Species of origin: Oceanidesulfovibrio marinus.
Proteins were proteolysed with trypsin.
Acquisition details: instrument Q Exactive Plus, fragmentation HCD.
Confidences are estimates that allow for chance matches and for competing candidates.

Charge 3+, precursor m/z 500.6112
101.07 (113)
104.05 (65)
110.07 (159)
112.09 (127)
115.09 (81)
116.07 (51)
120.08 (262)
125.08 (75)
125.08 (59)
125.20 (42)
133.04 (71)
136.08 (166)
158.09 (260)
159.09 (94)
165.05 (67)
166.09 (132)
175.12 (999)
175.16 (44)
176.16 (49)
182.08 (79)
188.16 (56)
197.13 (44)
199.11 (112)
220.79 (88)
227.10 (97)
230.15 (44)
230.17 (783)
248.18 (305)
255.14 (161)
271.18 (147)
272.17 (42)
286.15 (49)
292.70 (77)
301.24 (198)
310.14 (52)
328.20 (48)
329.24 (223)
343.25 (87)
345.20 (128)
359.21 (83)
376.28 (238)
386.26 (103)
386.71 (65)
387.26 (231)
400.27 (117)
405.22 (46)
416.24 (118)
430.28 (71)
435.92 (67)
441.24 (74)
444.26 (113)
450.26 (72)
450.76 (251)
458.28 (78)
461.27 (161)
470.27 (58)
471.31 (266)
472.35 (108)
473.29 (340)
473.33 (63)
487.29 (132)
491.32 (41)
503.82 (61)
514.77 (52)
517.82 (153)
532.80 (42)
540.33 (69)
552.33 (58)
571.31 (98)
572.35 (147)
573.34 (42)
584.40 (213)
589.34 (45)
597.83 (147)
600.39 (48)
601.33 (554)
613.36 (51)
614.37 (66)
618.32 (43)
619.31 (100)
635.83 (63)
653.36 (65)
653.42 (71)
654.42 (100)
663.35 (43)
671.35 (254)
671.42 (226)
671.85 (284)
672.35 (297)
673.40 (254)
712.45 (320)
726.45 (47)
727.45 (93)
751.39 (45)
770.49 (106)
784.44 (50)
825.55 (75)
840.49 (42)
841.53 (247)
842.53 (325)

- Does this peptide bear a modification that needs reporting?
  Yes, the peptide bears a TMT 6/10/11-plex tag on the N-terminus.

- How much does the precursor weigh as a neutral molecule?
  The m/z less the proton mass (1.00728), all multiplied by 3, is 1498.812 Da.

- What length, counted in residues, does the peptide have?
  11 residues in total.

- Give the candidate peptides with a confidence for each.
  (tmt)-WANPETVGIQR - secure, 99%

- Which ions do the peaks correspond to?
  immonium Q (101.07), immonium R-NH3 (112.09), y1-NH3 (158.09), immonium W (159.09), y1 (175.12), tag ion (230.17), y2-NH3 (286.15), y6-H2O^2+ (328.20), y8-H2O^2+ (441.24), y8^2+ (450.26), y4 (473.29), b2 (487.29), y5 (572.35), a3 (573.34), b3 (601.33), y6 (673.40), y7-H2O (784.44)
Probable co-eluting peptide: (tmt)-VAALQLR, charge 2, m/z 500.33; its peaks: b2 (400.27), b3 (471.31), b4 (584.40), y5 (600.39), y6 (671.42), b5 (712.45), b6 (825.55)